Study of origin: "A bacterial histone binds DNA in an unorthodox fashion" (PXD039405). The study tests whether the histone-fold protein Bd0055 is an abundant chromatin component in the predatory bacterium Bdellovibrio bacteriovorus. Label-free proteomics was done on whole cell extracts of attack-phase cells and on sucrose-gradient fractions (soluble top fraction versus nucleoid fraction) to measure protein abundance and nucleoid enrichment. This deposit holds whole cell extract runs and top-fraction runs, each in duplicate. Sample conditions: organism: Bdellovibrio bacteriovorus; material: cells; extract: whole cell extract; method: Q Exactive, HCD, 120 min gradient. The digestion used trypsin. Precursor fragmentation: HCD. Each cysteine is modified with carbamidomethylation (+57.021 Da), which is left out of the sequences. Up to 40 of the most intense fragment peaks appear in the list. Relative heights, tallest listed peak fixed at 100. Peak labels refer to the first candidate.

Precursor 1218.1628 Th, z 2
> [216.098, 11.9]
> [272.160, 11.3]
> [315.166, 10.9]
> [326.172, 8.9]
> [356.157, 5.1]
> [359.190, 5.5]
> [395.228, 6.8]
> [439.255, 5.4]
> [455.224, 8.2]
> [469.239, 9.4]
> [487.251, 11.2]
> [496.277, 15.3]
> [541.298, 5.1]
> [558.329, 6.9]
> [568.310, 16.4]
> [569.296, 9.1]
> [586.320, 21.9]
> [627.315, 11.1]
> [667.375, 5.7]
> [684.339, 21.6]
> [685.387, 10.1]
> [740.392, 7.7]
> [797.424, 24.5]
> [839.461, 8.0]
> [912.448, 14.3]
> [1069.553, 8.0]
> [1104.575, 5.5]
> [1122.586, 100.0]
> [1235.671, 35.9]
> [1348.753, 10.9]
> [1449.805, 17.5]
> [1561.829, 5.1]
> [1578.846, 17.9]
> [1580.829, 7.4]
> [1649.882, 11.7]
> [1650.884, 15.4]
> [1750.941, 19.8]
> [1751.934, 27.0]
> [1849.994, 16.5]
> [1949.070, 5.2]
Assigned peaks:
395.228	y3 +TFK
496.277	y4 +T
627.315	y5 +M
684.339	y6 +G
797.424	y7 +L
912.448	y8 +D
1122.586	y10 +PI
1235.671	y11 +L
1348.753	y12 +L
1449.805	y13 +T
1578.846	y14 +E
1649.882	y15 +A
1750.941	y16 +T
1849.994	y17 +V
1949.070	y18 +V
272.160	b3 +SAI
359.190	b4 +S
487.251	b5 +Q
586.320	b6 +V
685.387	b7 +V
1104.575	y10-18
1561.829	y14-17
469.239	b5-18
568.310	b6-18
569.296	b6-17
667.375	b7-18
839.461	b9-18
1069.553	b11-18
216.098	SQ internal
315.166	SQV internal
326.172	PID internal
439.255	LPID internal
1650.884	y15 isotope
1751.934	y16 isotope
Possible sequences:
1. SAISQVVTAETLLPIDLGMTTFK | firm, 99%
Mods: none; Formula: C109H183N25O35S; Theoretical neutral mass: 2434.3029 Da; Share of listed intensity explained: 93%; Cleavages seen: 17 of 22; Precursor neutral mass: 2434.311 Da; Stretches of unproven order: S1-I3, P14-I15, T21-K23